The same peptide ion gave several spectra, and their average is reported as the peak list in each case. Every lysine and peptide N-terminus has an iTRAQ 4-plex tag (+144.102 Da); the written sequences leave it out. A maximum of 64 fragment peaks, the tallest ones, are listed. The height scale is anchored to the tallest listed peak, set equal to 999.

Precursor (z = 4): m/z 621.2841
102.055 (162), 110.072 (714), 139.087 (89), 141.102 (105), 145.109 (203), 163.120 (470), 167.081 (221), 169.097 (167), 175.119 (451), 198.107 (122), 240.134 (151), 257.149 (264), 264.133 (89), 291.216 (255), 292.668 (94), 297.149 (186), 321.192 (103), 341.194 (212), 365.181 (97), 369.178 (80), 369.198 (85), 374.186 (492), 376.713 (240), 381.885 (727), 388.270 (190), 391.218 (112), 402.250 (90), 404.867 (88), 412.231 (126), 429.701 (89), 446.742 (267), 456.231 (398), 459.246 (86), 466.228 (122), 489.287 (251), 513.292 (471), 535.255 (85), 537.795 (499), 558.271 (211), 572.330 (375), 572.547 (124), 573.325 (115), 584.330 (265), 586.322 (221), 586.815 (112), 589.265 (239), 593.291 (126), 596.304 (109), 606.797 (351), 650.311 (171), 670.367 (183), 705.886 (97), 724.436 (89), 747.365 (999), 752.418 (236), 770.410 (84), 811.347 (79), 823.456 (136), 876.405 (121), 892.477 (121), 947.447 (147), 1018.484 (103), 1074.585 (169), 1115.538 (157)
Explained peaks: 175.119 is y1 | 369.198 is y3 | 456.231 is y4 | 593.291 is y5 | 297.149 is y5++ | 650.311 is y6 | 747.365 is y7 | 374.186 is y7++ | 876.405 is y8 | 947.447 is y9 | 1018.484 is y10 | 1115.538 is y11 | 558.271 is y11++ | 606.797 is y12++ | 404.867 is y12+++ | 513.292 is b3 | 257.149 is b3++ | 584.330 is b4 | 292.668 is b4++ | 341.194 is b5++ | 752.418 is b6 | 376.713 is b6++ | 823.456 is b7 | 412.231 is b7++ | 365.181 is y7-H2O++ | 429.701 is y8-H2O++ | 892.477 is b8-H3PO4 | 446.742 is b8-H3PO4++ | 141.102 is int. AP-CO | 169.097 is int. AP | 240.134 is int. APA | 369.178 is int. PAAE | 466.228 is int. PPAAE | 102.055 is imm E | 110.072 is imm H | 145.109 is whole tag
Peptide matches:
1. RPDAPAAS[Phospho]LS[Phospho]PPAAEPGHSGHR, almost certain
Formula: C96[13C]3H158N33[15N]O37P2; Calculated monoisotopic mass: 2481.1073 Da; Intensity explained: 61%; Protein: Smad nuclear-interacting protein 1 (Snip1, Q8BIZ6); Location: 41-62; Stretches of unproven order: R1-D3, S8-S10, G20-H21

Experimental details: The specimen is from Mus musculus. The spectra were recorded with HCD fragmentation.